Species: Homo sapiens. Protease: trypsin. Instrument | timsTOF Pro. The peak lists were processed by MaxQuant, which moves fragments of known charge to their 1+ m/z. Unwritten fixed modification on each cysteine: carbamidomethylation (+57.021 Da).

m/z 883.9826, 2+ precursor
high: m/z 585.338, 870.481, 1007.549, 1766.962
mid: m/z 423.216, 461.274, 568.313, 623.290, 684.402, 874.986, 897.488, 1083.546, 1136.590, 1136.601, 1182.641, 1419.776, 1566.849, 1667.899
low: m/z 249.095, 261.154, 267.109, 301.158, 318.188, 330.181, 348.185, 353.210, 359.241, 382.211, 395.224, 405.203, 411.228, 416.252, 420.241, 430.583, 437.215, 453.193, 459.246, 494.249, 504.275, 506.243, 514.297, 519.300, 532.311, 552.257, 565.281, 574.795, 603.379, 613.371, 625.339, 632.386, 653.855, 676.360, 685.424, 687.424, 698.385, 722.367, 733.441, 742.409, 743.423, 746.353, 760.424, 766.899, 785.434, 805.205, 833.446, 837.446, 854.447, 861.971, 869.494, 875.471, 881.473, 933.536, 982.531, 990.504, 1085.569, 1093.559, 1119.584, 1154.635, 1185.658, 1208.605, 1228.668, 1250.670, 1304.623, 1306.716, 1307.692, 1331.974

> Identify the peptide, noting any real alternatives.
VTFLGLQ[Deamidated]HWVPELAR
Match confidence: 99%
Competing matches: n/a

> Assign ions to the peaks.
267.11,internal Q[Deamidated]H
330.18,b3-H2O
359.24,y3
411.23,internal PELA
423.22,internal HWV
437.22,internal GLQ[Deamidated]H
453.19,internal Q[Deamidated]HW
461.27,b4
504.28,y8++
552.26,internal Q[Deamidated]HWV
568.31,y5-NH3
585.34,y5
613.37,b6-H2O
625.34,y10++
653.86,y11++
684.40,y6
742.41,b7-H2O
760.42,b7
869.49,a8
870.48,y7
874.99,p-H2O++
875.47,p-NH3++
897.49,b8
990.50,y8-NH3
1007.55,y8
1083.55,b9
1136.59,y9
1154.64,a10
1182.64,b10
1306.72,y11
1419.78,y12
1566.85,y13
1667.90,y14
1766.96,p

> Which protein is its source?
Lactadherin (MFGE8, Q08431), residues 93 to 107.

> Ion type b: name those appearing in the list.
b4, b7, b8, b9 and b10.

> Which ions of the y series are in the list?
y3, y5, y6, y7, y8, y9, y10, y11, y12, y13 and y14.

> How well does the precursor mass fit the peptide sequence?
By calculation the m/z is 883.9830, which means an error of -0.5 ppm.